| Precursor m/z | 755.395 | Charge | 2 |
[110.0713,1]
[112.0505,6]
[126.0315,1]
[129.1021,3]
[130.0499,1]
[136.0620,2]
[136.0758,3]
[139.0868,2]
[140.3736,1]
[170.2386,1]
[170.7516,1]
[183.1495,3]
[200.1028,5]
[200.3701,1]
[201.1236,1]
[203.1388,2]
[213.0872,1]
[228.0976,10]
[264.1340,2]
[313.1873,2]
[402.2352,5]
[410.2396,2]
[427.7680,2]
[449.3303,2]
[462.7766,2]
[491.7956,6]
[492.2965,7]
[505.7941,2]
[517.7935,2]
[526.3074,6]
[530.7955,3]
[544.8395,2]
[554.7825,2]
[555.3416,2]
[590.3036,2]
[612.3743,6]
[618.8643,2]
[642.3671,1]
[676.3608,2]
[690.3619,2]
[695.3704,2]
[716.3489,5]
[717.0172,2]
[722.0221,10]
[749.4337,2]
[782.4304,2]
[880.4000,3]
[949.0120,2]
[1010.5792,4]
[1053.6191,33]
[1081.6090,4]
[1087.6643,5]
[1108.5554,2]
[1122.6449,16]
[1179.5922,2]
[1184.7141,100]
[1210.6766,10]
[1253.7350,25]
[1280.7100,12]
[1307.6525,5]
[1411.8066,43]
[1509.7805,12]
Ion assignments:
mz,ion
203.1388,y2 +AI
402.2352,y4 +AQ
612.3743,y6 +PI
749.4337,y7 +H
1087.6643,y10 +PIK
1184.7141,y11 +P
676.3608,y12^2+ +S[Phospho]
1108.5554,b10
554.7825,b10^2+
1179.5922,b11 +A
590.3036,b11^2+
1307.6525,b12 +Q
313.1873,y3-H2O
1253.7350,y12-H3PO4
228.0976,b3-H3PO4
1010.5792,b10-H3PO4
505.7941,b10-H3PO4^2+
1081.6090,b11-H3PO4
1280.7100,b13-H3PO4
1509.7805,parent
200.1028,AQ internal
410.2396,PIAQ internal
110.0713,imm. H
Putative peptide: SAS[Phospho]PPIKHPIAQAI
How sure: 98%
PTMs: phosphorylation on S3; Monoisotopic mass: 1508.7752 Da; Backbone bonds with an ion: 8 of 13; Species: Exaiptasia diaphana; Precursor neutral mass: 1508.775 Da; Peptide ends: one end was not made by the enzyme

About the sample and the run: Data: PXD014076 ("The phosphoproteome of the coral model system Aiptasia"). In terms of species, the sample is from Exaiptasia diaphana. Sample conditions: material: whole anemones; extract: TiO2 phosphopeptide enrichment after high pH fractionation. Cleavage enzyme: trypsin. Peaks come from MaxQuant's processed lists, in which most multiply charged fragments are given as 1+.